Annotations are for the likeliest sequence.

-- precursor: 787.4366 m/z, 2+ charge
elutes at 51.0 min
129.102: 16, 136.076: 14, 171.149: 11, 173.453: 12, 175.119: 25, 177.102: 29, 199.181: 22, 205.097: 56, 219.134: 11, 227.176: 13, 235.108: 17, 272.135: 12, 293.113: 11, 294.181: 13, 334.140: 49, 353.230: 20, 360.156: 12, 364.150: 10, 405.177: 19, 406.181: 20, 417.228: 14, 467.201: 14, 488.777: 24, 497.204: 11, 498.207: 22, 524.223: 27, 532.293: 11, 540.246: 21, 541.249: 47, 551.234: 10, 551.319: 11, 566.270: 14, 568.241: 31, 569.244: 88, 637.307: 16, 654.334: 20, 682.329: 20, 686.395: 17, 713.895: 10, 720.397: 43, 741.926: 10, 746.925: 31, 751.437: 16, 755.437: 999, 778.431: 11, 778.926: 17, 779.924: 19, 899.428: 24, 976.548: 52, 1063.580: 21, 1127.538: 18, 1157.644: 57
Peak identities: 175.119: y1, 686.395: y7, 1157.644: y11, 417.228: b3, 272.135: y2-NH3, 353.230: b3-CH4SO, 755.437: precursor-CH4SO++, 778.431: precursor-H2O++, 778.926: precursor-NH3++
Best match: LM[Oxidation]RPNFIGAVGLNR
P(correct): 60%
Looks chimeric with: IIFHDGSELDTASPQSIKEFK, 3+, precursor 788.07. Ions: 227.176: b2, 294.181: y2, 551.319: y4, 751.437: y6, 899.428: b8, 976.548: y8, 1063.580: y9, 1127.538: b10

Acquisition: Organisms in this study: Sulfurospirillum multivorans and Sulfurospirillum cavolei NBRC 109482. Sample conditions: material: cells; extract: crude extract, short SDS gel cleanup. Cleavage enzyme: trypsin. Instrument: Orbitrap Fusion, HCD.